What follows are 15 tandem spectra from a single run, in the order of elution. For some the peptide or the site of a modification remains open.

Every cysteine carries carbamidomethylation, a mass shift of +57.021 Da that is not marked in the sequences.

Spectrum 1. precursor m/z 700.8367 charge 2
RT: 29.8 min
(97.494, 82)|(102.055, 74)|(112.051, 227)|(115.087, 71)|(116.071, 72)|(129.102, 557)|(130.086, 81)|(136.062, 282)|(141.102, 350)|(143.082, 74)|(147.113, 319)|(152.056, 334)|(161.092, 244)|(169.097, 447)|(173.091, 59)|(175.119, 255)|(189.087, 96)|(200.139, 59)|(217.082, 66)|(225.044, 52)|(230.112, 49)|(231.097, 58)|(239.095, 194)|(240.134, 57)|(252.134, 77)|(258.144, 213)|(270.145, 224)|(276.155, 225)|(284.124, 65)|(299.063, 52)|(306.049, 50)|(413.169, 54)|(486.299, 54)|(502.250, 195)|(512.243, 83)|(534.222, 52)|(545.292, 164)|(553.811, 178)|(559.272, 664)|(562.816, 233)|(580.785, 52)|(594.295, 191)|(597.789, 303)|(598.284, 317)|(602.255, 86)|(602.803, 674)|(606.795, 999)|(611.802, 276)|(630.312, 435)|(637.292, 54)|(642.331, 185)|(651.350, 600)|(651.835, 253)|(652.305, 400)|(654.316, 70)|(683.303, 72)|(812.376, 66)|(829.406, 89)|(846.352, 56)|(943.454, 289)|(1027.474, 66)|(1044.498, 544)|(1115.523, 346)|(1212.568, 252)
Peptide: TSPATNQAAGPEEK
Certainty: very high
Cleavages seen: 10 of 13
Order not shown by the fragments: T1-S2, Q7-A8, P11-E12
Ions assigned:
606.795 y12^2+
559.272 y5
129.102 y1-18
1044.498 y10
169.097 PA internal
630.312 y6
141.102 PA-28 internal
1115.523 y11
147.113 y1
598.284 y12-17^2+
597.789 y12-18^2+
943.454 y9
161.092 a2
276.155 y2
270.145 PAT internal
258.144 a3
502.250 y4
189.087 b2
829.406 y8
512.243 PATNQ internal
130.086 y1-17
252.134 PAT-18 internal
143.082 AA internal
102.055 imm. E
683.303 b7-17
115.087 AA-28 internal
812.376 y8-17
1027.474 y10-17
284.124 GPE internal
173.091 AT internal
413.169 GPEE internal

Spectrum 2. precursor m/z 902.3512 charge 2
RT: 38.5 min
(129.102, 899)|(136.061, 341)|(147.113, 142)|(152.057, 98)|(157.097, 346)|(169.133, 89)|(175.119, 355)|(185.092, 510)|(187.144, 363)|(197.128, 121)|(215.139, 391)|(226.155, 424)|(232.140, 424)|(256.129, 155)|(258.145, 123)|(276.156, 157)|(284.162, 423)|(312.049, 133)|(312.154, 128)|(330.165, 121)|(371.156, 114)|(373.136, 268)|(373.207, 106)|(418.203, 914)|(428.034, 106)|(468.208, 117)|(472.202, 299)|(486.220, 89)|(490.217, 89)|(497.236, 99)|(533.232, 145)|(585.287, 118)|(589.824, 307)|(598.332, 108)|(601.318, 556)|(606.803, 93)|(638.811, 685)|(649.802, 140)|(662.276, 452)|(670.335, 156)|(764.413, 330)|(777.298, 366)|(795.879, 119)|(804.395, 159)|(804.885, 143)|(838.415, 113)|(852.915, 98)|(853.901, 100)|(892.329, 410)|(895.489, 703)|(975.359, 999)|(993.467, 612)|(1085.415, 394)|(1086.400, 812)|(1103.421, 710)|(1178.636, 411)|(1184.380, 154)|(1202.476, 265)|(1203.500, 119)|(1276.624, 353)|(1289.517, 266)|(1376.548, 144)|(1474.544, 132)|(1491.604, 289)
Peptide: ITDSSVQT[Phospho]DDEDGEGR
Certainty: very high
Cleavages seen: 9 of 15
Order not shown by the fragments: I1-T2, S4-T8, G13-E14
Ions assigned:
975.359 y9-98
418.203 y4
1103.421 y10-98
662.276 y6
232.140 y2
892.329 y8
215.139 b2
777.298 y7
187.144 a2
175.119 y1
1289.517 y12-98
1184.380 y10-17
533.232 y5
1376.548 y13-98
1474.544 y13
312.154 b3-18
197.128 b2-18
330.165 b3
585.287 b6-18
486.220 b5-18

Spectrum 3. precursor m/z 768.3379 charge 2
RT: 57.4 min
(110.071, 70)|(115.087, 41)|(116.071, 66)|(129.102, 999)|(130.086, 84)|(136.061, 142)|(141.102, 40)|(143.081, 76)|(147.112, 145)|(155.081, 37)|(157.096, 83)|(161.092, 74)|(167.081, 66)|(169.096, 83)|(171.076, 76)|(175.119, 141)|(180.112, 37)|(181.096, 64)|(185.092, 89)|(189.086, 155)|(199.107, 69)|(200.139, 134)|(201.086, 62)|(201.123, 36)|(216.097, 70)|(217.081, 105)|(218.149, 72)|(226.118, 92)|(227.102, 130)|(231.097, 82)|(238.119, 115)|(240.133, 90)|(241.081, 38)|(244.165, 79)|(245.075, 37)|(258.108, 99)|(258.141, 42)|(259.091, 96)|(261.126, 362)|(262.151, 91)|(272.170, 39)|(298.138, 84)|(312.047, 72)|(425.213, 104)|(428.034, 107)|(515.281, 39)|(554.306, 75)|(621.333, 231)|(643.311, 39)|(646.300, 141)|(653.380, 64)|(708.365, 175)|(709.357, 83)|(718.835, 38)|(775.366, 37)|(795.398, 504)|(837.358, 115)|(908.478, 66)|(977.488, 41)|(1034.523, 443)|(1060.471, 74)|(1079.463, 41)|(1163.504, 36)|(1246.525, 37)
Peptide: STSQGS[Phospho]ISSPVYSR
Certainty: very high
Cleavages seen: 8 of 13
Order not shown by the fragments: S1-T2, S3-S6, P10-V11
Ions assigned:
795.398 y7
1034.523 y10-98
621.333 y5
708.365 y6
189.086 b2
175.119 y1
425.213 y3
258.108 b3-18
262.151 y2
171.076 b2-18
161.092 a2
908.478 y8

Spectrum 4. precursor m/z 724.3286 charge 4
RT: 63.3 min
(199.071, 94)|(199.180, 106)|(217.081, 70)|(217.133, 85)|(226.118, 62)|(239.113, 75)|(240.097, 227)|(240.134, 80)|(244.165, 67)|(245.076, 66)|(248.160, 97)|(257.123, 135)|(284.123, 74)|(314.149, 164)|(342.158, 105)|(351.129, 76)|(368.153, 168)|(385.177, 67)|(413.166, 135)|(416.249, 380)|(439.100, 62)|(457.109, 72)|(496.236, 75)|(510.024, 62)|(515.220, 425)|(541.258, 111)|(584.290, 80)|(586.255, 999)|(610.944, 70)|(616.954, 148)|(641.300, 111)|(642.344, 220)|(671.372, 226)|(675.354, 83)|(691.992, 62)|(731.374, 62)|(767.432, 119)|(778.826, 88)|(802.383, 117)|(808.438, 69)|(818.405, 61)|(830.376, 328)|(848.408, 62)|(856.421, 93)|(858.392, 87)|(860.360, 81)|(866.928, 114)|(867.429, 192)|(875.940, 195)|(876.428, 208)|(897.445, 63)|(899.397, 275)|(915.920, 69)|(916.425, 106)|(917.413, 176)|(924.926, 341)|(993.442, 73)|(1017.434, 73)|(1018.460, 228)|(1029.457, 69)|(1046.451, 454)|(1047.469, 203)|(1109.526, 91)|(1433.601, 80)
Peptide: RGEGDAPFSEPGTTNTQRPSS[Phospho]PEPATK
Certainty: moderate
Also possible: RGEGDAPFSEPGTTNTQRPS[Phospho]SPEPATK [very low]
Ions assigned (first sequence):
586.255 b6
1046.451 b10
515.220 b5
416.249 y4
924.926 y17^2+
830.376 b8
899.397 b9-18
1018.460 a10
642.344 y6
875.940 y17-98^2+
917.413 b9
616.954 y17^3+
802.383 a8
916.425 y17-18^2+ M+1
342.158 b7^2+
248.160 y2
199.071 SE-18 internal
496.236 PEPAT internal
284.123 DAP internal
217.081 SE internal
915.920 y17-18^2+

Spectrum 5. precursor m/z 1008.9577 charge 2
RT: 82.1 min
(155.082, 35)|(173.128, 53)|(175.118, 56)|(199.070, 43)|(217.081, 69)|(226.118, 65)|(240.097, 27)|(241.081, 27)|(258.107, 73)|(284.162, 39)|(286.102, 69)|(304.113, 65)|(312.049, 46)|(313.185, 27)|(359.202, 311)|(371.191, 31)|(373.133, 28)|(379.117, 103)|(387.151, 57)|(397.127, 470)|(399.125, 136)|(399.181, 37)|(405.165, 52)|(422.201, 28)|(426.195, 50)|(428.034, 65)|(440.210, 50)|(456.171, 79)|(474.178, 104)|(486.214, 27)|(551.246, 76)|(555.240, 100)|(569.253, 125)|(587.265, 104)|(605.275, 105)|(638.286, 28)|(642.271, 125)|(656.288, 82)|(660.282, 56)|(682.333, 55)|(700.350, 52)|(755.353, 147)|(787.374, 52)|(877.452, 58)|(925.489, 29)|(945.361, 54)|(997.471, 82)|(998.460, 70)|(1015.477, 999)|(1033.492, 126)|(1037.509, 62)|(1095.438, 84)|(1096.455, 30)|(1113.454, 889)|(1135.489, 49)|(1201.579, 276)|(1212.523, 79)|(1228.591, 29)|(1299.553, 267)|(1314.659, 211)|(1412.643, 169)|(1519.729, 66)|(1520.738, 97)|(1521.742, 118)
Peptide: TSSESIISVPASSTSGS[Phospho]PSR
Certainty: low
Also possible: TSSESIISVPASSTS[Phospho]GSPSR [very low]; TSSESIISVPASS[Phospho]TSGSPSR [very low]; TSSESIISVPASST[Phospho]SGSPSR [very low]
Ions assigned (first sequence):
1015.477 y11-98
1113.454 y11
359.202 y3
1201.579 y13-98
1299.553 y13
1314.659 y14-98
1412.643 y14
605.275 b6
474.178 b5-18
587.265 b6-18
1095.438 y11-18
1212.523 y12
258.107 b3-18
217.081 SE internal
286.102 SSE-18 internal
304.113 SSE internal
387.151 b4-18
175.118 y1
945.361 y9
787.374 b8-18
700.350 b7-18
199.070 SE-18 internal
284.162 SVP internal
1228.591 b13-18

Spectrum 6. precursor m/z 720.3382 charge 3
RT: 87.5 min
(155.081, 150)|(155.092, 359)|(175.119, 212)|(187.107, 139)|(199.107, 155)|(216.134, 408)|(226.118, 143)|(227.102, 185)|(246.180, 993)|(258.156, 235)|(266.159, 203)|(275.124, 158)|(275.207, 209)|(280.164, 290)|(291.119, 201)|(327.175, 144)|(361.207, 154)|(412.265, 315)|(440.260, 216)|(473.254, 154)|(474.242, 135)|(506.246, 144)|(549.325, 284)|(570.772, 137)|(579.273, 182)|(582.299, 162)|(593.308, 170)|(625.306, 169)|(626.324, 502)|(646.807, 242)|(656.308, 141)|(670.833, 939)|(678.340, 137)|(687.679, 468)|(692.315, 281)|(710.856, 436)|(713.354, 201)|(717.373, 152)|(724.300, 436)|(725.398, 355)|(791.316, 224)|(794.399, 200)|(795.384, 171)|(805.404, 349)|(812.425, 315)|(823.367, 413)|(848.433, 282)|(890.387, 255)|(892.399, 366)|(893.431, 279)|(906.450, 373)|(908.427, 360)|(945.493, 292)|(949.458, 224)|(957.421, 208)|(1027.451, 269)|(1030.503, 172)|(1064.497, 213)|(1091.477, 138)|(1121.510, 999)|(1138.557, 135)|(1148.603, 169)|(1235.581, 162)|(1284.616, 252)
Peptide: RTS[Phospho]LGEVSKGDTMENLDVK
Certainty: high
Also possible: RT[Phospho]SLGEVSKGDTMENLDVK [very low]
Cleavages seen: 11 of 18
Order not shown by the fragments: R1-T2, S3-E6, E14-L16, V18-K19
Ions assigned (first sequence):
1121.510 y10
246.180 y2
626.324 b6-98
687.679 p-98^3+
724.300 b6
823.367 b7
216.134 SK internal
892.399 b8-18
908.427 b17-98^2+
725.398 b7-98
812.425 b8-98
258.156 b2
949.458 y8
440.260 b4-98
1064.497 y9
957.421 b17^2+
625.306 y11^2+
361.207 y3
717.373 y6
327.175 b3-98
656.308 b12^2+
187.107 VS internal

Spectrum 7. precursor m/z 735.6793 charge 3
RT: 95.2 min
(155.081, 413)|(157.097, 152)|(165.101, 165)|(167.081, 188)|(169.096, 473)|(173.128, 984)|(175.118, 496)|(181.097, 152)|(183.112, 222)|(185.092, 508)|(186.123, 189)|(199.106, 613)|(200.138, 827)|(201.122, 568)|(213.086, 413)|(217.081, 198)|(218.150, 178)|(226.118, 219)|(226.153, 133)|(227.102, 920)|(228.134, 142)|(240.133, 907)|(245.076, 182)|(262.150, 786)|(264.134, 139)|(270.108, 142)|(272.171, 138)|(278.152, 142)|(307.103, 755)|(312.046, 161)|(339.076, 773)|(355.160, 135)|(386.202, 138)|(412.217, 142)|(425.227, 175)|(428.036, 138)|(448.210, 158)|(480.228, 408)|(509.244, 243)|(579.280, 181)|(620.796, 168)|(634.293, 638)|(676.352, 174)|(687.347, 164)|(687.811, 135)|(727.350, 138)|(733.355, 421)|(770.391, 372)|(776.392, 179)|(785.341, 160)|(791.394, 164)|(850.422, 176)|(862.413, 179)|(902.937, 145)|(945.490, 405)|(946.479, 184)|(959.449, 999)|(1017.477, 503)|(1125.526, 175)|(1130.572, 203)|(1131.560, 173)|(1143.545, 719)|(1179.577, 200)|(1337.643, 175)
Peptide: SLSPKSTS[Phospho]PPPSPEVWADSR
Certainty: low
Also possible: SLS[Phospho]PKSTSPPPSPEVWADSR [very low]; SLSPKS[Phospho]TSPPPSPEVWADSR [very low]; SLSPKST[Phospho]SPPPSPEVWADSR [very low]
Ions assigned (first sequence):
959.449 y8
173.128 a2
262.150 y2
1143.545 y10
634.293 y5
201.122 b2
175.118 y1
733.355 y6
480.228 y8^2+
770.391 b8-98
183.112 b2-18
862.413 y7
1125.526 y10-18
1337.643 y12
620.796 y11^2+
448.210 y4

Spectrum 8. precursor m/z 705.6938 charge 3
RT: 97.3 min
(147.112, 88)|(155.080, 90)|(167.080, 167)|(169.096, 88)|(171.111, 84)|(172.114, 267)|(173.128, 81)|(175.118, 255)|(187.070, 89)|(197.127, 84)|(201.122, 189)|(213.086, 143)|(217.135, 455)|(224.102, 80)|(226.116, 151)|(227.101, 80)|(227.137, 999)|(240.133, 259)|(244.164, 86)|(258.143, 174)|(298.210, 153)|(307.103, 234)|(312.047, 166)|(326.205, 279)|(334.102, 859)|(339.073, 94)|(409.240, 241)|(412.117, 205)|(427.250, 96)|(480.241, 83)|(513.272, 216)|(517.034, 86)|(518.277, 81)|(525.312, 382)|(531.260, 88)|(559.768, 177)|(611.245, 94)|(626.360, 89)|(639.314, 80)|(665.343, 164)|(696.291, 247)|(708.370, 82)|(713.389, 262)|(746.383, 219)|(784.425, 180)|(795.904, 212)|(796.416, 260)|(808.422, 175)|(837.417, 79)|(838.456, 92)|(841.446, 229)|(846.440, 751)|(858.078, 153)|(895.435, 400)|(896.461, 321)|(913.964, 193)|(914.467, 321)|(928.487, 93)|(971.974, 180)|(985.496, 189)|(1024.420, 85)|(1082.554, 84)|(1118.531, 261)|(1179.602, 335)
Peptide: [Acetyl]-ALVTVSRS[Phospho]PPGSGASTPVGPR
Certainty: high
Also possible: [Acetyl]-ALVTVS[Phospho]RSPPGSGASTPVGPR [very low]
Cleavages seen: 13 of 20
Order not shown by the fragments: A1-L2, V5-S8, P17-P20
Ions assigned (first sequence):
227.137 b2
846.440 y18-98^2+
895.435 y18^2+
525.312 y5
1179.602 y13
326.205 b3
713.389 y7
175.118 y1
409.240 b4-18
841.446 y9
746.383 y16-98^2+
985.496 y11
784.425 y8
298.210 a3
427.250 b4
928.487 y10
626.360 y6
1082.554 y12

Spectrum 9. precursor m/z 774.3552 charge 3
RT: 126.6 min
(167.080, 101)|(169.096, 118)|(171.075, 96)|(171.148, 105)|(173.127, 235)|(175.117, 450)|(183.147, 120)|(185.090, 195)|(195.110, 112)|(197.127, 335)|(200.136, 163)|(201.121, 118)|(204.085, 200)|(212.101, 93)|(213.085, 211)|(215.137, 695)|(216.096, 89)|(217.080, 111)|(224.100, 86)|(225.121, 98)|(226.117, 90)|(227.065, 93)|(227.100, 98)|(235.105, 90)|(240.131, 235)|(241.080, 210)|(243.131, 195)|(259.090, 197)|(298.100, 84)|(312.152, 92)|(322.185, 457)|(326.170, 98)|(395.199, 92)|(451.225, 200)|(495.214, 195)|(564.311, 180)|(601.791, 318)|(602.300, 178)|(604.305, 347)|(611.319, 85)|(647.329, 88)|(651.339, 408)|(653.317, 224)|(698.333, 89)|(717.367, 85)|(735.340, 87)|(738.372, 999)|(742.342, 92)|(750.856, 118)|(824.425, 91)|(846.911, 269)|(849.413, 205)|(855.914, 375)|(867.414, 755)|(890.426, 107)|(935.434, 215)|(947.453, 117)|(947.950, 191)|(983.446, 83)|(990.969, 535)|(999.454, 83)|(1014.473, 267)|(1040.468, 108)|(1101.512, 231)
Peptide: ELSNS[Phospho]PLRENSFESSLEFR
Certainty: very high
Cleavages seen: 12 of 18
Order not shown by the fragments: E1-L2, S3-S5, P6-L7, R8-N10
Ions assigned:
738.372 y6
867.414 y7
215.137 a2
990.969 y17-98^2+
322.185 y2
175.117 y1
651.339 y5
855.914 y14^2+
846.911 y14-18^2+
1014.473 y8
173.127 LS-28 internal
1101.512 y9
849.413 y7-18
451.225 y3
243.131 b2
947.950 y16-98^2+ M+1
564.311 y4
750.856 y12^2+
201.121 LS internal
947.453 y16-98^2+
217.080 ES internal
890.426 y15-98^2+
225.121 b2-18
326.170 y5^2+
312.152 b3-18
742.342 y12-17^2+
235.105 SF internal
226.117 y3^2+

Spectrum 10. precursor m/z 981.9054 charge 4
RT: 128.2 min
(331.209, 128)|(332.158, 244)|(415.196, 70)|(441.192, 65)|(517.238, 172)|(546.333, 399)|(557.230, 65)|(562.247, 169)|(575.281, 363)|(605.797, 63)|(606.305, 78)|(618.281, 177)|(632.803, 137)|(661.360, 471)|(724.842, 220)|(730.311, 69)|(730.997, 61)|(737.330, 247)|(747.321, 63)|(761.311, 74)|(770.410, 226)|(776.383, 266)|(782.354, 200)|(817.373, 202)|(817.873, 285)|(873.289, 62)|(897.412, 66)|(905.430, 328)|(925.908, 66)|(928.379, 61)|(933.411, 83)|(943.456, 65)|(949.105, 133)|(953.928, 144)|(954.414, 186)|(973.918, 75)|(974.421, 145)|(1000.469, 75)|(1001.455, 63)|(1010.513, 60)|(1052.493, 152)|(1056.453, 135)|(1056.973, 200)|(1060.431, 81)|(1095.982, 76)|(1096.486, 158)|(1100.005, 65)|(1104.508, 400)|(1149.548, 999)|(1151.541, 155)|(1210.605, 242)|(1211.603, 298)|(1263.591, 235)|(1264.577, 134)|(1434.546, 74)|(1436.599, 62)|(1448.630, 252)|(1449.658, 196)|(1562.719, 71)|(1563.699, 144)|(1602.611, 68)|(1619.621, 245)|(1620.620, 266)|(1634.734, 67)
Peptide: GQPYATEWSDDES[Phospho]GNPFGGSEANGGANPFEDDSKGVR
Certainty: low
Also possible: GQPYATEWS[Phospho]DDESGNPFGGSEANGGANPFEDDSKGVR [very low]
Ions assigned (first sequence):
1149.548 y10
661.360 y6
1104.508 y22^2+
546.333 y5
575.281 y10^2+
905.430 y8
817.873 y16^2+ M+1
1620.620 b15-98 M+1
776.383 y7
1619.621 b15-98
332.158 PYA internal
1263.591 y11
724.842 y14^2+
817.373 y16^2+
618.281 b6
517.238 b5
562.247 PYATE internal
1096.486 y22-17^2+ M+1
1052.493 y9
974.421 y20-17^2+ M+1
953.928 y19^2+
331.209 y3
933.411 b8
1095.982 y22-17^2+
973.918 y20-17^2+
1562.719 y15
730.311 b7-17
747.321 b7

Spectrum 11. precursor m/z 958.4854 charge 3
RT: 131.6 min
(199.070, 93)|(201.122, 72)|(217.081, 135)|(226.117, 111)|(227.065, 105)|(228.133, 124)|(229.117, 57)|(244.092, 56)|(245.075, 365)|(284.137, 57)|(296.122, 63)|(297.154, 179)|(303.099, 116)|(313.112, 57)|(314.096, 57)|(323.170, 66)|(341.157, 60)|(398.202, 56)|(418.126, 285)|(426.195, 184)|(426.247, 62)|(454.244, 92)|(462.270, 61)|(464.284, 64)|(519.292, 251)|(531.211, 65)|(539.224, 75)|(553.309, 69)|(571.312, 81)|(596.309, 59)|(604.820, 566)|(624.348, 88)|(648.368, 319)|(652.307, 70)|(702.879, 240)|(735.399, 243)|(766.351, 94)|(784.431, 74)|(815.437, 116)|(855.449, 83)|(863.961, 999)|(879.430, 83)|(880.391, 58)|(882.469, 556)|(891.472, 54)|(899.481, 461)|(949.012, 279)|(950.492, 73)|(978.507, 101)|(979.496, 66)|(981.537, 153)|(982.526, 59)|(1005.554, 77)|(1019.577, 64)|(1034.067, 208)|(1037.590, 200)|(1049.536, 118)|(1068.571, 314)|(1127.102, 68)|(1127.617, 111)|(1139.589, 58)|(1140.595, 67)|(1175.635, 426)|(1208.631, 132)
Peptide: LNS[Phospho]EPWGLVAPPQPVPPTEGRPGIER
Certainty: very high
Cleavages seen: 13 of 25
Order not shown by the fragments: L1-N2, S3-E4, P12-Q13, P14-V15, P16-E19, G20-R21, P22-R26
Ions assigned:
863.961 y16^2+
604.820 y11^2+
899.481 y17^2+
1175.635 y22^2+
949.012 y18^2+
519.292 PPQPV internal
702.879 y13^2+
1034.067 y20^2+
426.195 b4-98
297.154 b3-98
1208.631 y11
228.133 b2
1049.536 b10-98
815.437 y15^2+
226.117 PQ internal
978.507 b9-98
766.351 b7-98
454.244 PWGL internal
624.348 PWGLVA internal
855.449 y16-17^2+
879.430 b8-98
571.312 y5
1005.554 y19^2+
784.431 y7
553.309 y5-18
1127.102 y21^2+
323.170 PPQ internal
341.157 PWG internal
596.309 y11-17^2+
284.137 PW internal

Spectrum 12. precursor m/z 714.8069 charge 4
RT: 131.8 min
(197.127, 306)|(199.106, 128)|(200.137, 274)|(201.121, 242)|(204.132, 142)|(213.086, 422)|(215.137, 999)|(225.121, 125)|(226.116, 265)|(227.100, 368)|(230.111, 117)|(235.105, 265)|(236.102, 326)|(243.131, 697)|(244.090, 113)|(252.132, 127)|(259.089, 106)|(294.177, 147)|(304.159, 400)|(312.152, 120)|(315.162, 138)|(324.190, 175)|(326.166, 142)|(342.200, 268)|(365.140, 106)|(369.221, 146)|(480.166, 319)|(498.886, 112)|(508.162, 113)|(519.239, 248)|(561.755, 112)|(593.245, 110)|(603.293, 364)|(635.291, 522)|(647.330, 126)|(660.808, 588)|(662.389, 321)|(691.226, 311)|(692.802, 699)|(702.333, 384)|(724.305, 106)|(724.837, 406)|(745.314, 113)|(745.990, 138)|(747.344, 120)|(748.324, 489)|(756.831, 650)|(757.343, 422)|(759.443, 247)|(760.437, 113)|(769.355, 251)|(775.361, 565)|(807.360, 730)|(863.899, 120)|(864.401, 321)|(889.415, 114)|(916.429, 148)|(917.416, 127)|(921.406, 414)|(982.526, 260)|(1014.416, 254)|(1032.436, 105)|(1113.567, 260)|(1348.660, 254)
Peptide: ELVLS[Phospho]S[Phospho]PEDLTQDFEEM[Oxidation]KREER
Certainty: high
Cleavages seen: 10 of 21
Order not shown by the fragments: E1-L2, L4-E8, E15-E20, E21-R22
Ions assigned:
215.137 a2
807.360 y12^2+
692.802 y10^2+
243.131 b2
756.831 y11^2+
660.808 y10-64^2+
775.361 y12-64^2+
635.291 y9^2+
748.324 y11-17^2+
921.406 y14^2+
724.837 y11-64^2+
304.159 y2
603.293 y9-64^2+
342.200 b3
324.190 b3-18
225.121 b2-18
863.899 y13^2+
889.415 y14-64^2+
561.755 y8^2+

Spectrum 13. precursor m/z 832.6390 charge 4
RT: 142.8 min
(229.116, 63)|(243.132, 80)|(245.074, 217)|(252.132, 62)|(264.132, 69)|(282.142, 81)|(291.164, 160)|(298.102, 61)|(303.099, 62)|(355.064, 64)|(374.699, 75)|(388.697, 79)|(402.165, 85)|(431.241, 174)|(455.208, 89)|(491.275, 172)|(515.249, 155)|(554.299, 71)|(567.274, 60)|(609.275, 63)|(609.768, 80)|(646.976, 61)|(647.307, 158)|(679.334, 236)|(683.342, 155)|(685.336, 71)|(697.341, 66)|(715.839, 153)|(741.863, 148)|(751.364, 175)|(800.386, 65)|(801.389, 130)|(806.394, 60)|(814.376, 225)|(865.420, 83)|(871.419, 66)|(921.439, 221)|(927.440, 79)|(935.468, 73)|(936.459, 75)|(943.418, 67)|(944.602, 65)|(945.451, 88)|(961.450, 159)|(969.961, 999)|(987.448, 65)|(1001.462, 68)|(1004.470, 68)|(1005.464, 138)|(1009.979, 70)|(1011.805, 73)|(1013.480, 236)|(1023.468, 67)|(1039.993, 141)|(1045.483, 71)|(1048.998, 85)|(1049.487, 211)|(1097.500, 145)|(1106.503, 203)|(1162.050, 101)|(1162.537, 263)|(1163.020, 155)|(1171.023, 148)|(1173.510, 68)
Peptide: TPPSNLS[Phospho]PIEDASPTEELRQAAEMEELHR
Certainty: low
Also possible: T[Phospho]PPSNLSPIEDASPTEELRQAAEMEELHR [low]; TPPS[Phospho]NLSPIEDASPTEELRQAAEMEELHR [very low]
Ions assigned (first sequence):
969.961 y16^2+
1162.537 y20-17^2+
679.334 b7-98
1013.480 y17^2+
814.376 y6
921.439 y15^2+
245.074 ED internal
1106.503 y19^2+
961.450 y16-17^2+
683.342 y5
741.863 y12^2+
1171.023 y20^2+
1097.500 y19-18^2+
1039.993 y18-18^2+
455.208 PIED internal
1048.998 y18^2+
282.142 PPS internal
243.132 IE internal
554.299 y4
685.336 y11^2+
264.132 PPS-18 internal
1004.470 y17-18^2+
943.418 y7
987.448 b9
646.976 y16^3+
806.394 y13^2+

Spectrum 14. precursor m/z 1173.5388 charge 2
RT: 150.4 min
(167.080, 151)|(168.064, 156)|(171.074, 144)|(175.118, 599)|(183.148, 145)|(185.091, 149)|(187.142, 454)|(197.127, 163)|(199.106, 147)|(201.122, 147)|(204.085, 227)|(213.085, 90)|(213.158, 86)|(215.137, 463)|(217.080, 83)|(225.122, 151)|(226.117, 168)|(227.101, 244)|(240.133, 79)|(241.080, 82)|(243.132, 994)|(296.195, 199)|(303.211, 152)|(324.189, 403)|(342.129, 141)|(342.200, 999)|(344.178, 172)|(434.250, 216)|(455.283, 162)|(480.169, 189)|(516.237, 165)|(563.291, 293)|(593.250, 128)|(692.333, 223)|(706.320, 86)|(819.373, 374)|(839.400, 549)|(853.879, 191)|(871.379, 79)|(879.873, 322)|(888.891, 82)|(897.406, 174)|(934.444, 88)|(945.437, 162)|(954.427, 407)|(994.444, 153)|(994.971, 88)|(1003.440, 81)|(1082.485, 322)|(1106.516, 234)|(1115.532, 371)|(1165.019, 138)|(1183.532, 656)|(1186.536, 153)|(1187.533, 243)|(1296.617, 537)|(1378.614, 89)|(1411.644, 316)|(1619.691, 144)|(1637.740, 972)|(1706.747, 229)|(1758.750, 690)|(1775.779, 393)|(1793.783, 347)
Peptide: ELVLSS[Phospho]PEDLTQDFEEMKR
Certainty: high
Cleavages seen: 15 of 18
Order not shown by the fragments: E1-L2, S5-S6, P7-E8
Ions assigned:
342.200 b3
243.132 b2
1637.740 y13
1183.532 y9
175.118 y1
839.400 y6
1296.617 y10
215.137 a2
954.427 y7
324.189 b3-18
819.373 y13^2+
1793.783 y15-98
1082.485 y8
1411.644 y11
563.291 y4
227.101 PE internal
1706.747 y14-98
692.333 y5
434.250 y3
853.879 y14-98^2+
897.406 y15-98^2+
455.283 b4
303.211 y2
225.122 b2-18
201.122 LS internal
199.106 PE-28 internal
342.129 PED internal
1165.019 p-17^2+
706.320 y11^2+
213.158 LV internal

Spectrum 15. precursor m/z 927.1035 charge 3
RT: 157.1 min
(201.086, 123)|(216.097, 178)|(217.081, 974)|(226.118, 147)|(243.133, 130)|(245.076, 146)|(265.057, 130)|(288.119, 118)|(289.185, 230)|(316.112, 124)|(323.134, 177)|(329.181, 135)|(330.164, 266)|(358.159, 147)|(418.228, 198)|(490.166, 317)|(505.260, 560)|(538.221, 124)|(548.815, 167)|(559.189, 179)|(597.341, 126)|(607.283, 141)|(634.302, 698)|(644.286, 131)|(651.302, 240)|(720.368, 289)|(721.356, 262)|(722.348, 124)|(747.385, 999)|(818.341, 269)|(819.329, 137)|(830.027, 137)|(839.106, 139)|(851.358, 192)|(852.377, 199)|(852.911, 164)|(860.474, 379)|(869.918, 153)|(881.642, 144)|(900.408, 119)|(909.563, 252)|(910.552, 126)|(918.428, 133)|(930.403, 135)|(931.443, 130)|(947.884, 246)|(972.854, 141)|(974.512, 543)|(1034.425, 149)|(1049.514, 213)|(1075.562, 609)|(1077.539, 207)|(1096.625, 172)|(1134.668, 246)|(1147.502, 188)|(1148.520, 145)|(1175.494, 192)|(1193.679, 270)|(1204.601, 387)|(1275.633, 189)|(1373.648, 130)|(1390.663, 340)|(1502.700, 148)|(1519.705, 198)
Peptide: SEIPS[Phospho]PQSQLLEDAETNLLESEAAK
Certainty: high
Cleavages seen: 17 of 24
Order not shown by the fragments: S1-E2, P4-Q7, S8-Q9, A23-K25
Ions assigned:
747.385 y7
217.081 b2
634.302 y6
1075.562 y10
505.260 y5
974.512 y9
1204.601 y11
860.474 y8
1390.663 y13
490.166 PS[Phospho]PQ internal
330.164 b3
289.185 y3
1049.514 b10-98
418.228 y4
1519.705 y14
1275.633 y12
1147.502 b10
216.097 QS internal
1034.425 b9
226.118 PQ internal
358.159 LED internal
245.076 ED internal
819.329 b7
329.181 SQL internal
243.133 EI internal
265.057 PS[Phospho] internal
1373.648 y13-17
316.112 EDA internal
201.086 AE internal
288.119 SEA internal

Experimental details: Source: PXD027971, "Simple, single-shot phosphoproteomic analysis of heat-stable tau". Species in the dataset: Macaca mulatta and Rattus norvegicus. Recorded for this sample: material: dorsolateral prefrontal cortex; time: 7 years of age; age group: young; extract: heat-stable fraction, TiO2 phosphopeptide enrichment. Digestion enzyme: trypsin. Spectra were acquired on Q Exactive.